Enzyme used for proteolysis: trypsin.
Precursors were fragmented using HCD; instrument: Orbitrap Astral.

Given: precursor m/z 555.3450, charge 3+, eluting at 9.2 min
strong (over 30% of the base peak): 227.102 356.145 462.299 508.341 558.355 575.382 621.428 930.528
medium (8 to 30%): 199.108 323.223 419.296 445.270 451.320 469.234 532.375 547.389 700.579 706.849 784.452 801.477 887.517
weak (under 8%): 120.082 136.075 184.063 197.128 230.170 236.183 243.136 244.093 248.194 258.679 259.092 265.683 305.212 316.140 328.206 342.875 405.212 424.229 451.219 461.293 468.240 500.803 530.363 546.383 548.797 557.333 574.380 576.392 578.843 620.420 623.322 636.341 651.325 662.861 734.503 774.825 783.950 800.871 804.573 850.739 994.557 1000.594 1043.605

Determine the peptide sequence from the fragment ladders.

The precursor ion (m/z 555.3450, charge 3+) has a neutral mass of 1663.013 Da.

y ladder from the C-terminus, baseline water + proton = 19.018:
y1 451.320: +432.302 = K(+304.21)
y2 508.341: +57.021 = G
y3 621.428: +113.087 = L/I
y4 734.503: +113.075 = L/I
Remainder from the last y ion to MH+: 929.52 = a stretch that the mass alone does not identify

We read the b series from the N-terminus, starting from a proton (1.007):
b1 462.299: +461.292 = R(+0.98) with the terminal +304.21
b2 575.382: +113.083 = L/I
b4 801.477: +226.095 = a gap consistent with E + P
b5 930.528: +129.051 = E
b6 1043.605: +113.077 = L/I
Last b ion to MH+ minus water: 602.40 = a stretch that the mass alone does not identify

These steps get as far as (+304.21)-R(+0.98)L{226.095}ELLGK(+304.21), leaving the gaps open. Any L could be I.

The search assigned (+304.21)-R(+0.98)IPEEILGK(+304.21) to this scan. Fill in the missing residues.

The gap of 226.095 is PE, calculated 226.095.
Its calculated mass is 1663.017 Da, and the precursor gives 1663.013.

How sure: 0.90
Annotated peaks:
mz,ion
508.341,y2
575.382,b2
621.428,y3
462.299,b1
356.145,internal-PEE
558.355,b2-17
930.528,b5
227.102,internal-PE
451.320,y1
199.108,internal-PE-28
547.389,a2
801.477,b4
784.452,b4-17
259.092,internal-EE
578.843,b7^2+
305.212,intact tag
328.206,b3-17^2+
734.503,y4
1043.605,b6